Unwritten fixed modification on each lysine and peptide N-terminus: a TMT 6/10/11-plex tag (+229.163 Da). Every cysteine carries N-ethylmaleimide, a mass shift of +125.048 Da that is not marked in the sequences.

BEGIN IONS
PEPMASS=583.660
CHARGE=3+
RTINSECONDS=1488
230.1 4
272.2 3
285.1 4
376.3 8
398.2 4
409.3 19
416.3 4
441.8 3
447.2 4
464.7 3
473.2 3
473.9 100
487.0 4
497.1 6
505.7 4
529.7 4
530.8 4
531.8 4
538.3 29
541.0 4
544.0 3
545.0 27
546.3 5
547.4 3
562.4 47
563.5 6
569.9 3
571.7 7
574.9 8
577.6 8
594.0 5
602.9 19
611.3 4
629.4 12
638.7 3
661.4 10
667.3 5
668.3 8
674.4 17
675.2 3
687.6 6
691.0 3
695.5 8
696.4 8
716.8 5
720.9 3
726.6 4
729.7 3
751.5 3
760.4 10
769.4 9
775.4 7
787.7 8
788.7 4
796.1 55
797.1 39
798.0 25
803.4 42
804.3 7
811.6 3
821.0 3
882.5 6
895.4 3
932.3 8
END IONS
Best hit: SVEEEERVWK
Assignment confidence: 99%
Calculated monoisotopic mass: 1747.9510 Da
Matched intensity: 52%
Backbone bonds with an ion: 9 of 9
Protein: Ribosome-binding protein 1 (Rrbp1, Q99PL5)
Protein positions: 1347-1356
Order not shown by the fragments: none
Fragment ions:
473.9  y_5(2+)
562.4  y_2
803.4  b_5
538.3  y_6(2+)
545.0  b_7(2+)
409.3  y_4(2+)
602.9  y_7(2+)
674.4  b_4
661.4  y_3
376.3  y_1
932.3  b_6
804.3  b_5+i
563.5  y_2+i
716.8  y_9(2+)
667.3  y_8(2+)
416.3  b_2
398.2  b_2-H2O
675.2  b_4+i

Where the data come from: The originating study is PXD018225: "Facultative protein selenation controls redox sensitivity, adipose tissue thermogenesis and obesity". The sample originates from Mus musculus. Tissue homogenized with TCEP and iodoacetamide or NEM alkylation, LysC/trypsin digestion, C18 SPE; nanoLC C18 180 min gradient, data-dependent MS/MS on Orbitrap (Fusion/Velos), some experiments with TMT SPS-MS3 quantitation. The digesting enzyme was trypsin. Acquisition: CID on LTQ Orbitrap Velos. MS2 resolution: low (0.5 m/z tolerance).